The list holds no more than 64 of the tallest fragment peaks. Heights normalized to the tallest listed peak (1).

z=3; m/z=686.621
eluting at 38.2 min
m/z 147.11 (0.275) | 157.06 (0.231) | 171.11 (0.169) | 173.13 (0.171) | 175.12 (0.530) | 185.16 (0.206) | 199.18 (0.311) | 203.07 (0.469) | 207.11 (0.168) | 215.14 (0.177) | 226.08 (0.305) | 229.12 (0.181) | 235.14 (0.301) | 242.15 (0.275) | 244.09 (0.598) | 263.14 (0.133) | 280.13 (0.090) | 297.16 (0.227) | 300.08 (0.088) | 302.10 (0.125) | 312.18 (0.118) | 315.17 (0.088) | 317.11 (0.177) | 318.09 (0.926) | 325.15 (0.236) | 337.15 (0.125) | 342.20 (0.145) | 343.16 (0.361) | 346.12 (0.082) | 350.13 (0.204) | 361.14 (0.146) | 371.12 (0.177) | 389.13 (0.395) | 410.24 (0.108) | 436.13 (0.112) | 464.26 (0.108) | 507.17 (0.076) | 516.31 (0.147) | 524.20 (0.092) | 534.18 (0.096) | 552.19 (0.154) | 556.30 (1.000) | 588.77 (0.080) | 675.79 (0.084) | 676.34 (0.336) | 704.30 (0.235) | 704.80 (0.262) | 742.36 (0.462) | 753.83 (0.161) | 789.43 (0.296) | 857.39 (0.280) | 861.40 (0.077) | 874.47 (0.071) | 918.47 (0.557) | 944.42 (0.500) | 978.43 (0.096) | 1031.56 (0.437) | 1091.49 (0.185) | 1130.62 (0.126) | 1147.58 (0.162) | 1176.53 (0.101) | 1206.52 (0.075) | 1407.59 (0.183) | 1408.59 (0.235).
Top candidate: SDDAYVGGSDFSDGEPFHR
Confidence: 99%
Calculated monoisotopic mass: 2056.8399 Da; Bond coverage: 14 of 18; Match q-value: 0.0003; Precursor neutral mass: 2056.841 Da
Matched peaks: y1 = 175.12; b2 = 203.07; internal-YV-CO = 235.14; internal-YV = 263.14; b3-H2O = 300.08; internal-DDA = 302.10; y2 = 312.18; internal-GGSD = 317.11; b3 = 318.09; internal-DAY = 350.13; a4 = 361.14; b4-H2O = 371.12; b4 = 389.13; a5 = 524.20; b5-H2O = 534.18; b5 = 552.19; y4 = 556.30; y12++ = 675.79; y13++ = 704.30; y13++ isotope = 704.80; y6 = 742.36; y14++ = 753.83; y7 = 857.39; y8 = 944.42; y9 = 1091.49; y10 = 1206.52; y13 = 1407.59; y13 isotope = 1408.59

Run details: Proteolysis: trypsin. The data come from Q Exactive HF.